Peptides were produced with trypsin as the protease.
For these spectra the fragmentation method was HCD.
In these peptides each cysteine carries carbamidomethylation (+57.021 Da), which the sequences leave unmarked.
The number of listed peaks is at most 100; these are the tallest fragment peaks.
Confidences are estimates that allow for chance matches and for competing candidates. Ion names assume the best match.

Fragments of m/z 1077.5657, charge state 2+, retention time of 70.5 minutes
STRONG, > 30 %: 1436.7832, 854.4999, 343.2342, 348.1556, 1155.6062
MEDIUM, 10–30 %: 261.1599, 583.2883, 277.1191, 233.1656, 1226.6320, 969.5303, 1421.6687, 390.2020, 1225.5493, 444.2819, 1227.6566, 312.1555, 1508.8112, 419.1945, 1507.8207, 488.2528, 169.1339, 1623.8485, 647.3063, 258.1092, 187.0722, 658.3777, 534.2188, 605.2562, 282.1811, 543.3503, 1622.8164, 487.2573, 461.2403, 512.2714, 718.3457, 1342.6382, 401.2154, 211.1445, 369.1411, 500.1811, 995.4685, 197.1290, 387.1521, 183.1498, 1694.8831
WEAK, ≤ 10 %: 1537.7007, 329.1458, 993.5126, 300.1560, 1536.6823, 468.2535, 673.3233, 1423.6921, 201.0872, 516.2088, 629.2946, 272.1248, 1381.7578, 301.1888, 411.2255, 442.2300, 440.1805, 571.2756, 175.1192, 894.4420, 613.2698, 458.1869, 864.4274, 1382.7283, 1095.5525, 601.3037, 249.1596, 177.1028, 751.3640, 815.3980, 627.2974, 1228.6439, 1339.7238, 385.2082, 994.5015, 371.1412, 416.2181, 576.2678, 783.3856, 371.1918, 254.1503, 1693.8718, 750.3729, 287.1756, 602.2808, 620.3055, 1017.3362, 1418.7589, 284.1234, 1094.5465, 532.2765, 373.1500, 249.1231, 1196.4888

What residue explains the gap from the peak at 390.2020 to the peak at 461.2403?
The peaks are 71.0383 apart, matching alanine (A) with residue mass 71.0371.

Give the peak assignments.
343.2342 -> y3 +PVK, 444.2819 -> y4 +T, 543.3503 -> y5 +V, 658.3777 -> y6 +D, 854.4999 -> y8 +PV, 969.5303 -> y9 +D, 1155.6062 -> y10 +W, 1226.6320 -> y11 +A, 1339.7238 -> y12 +I, 1436.7832 -> y13 +P, 1507.8207 -> y14 +A, 1693.8718 -> y16 +AD, 261.1599 -> b2 +IF, 390.2020 -> b3 +E, 461.2403 -> b4 +A, 532.2765 -> b5 +A, 647.3063 -> b6 +D, 718.3457 -> b7 +A, 815.3980 -> b8 +P, 1418.7589 -> y13-H2O, 629.2946 -> b6-H2O, 233.1656 -> a2, 169.1339 -> int PV-CO, 183.1498 -> int PI-CO, 187.0722 -> int AD, 197.1290 -> int PV, 201.0872 -> int EA, 211.1445 -> int PI, 249.1231 -> int FE-CO, 258.1092 -> int AAD, 272.1248 -> int EAA, 277.1191 -> int FE, 282.1811 -> int API, 284.1234 -> int DAP, 312.1555 -> int DPV, 329.1458 -> int AADA, 348.1556 -> int FEA, 373.1500 -> int AWD, 387.1521 -> int EAAD, 411.2255 -> int PVDV, 419.1945 -> int FEAA, 512.2714 -> int PVDVT, 583.2883 -> int PIAWD, 1508.8112 -> y14 isotope, 1694.8831 -> y16 isotope

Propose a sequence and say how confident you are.
IFEAADAPIAWDPVDVTPVK [high, 99%]

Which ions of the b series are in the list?
b2, b3, b4, b5, b6, b7 and b8.

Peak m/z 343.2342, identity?
m/z 343.2342 = y3; the last 3 residues (PVK), charge 1+.

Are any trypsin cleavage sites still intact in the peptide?
No missed sites.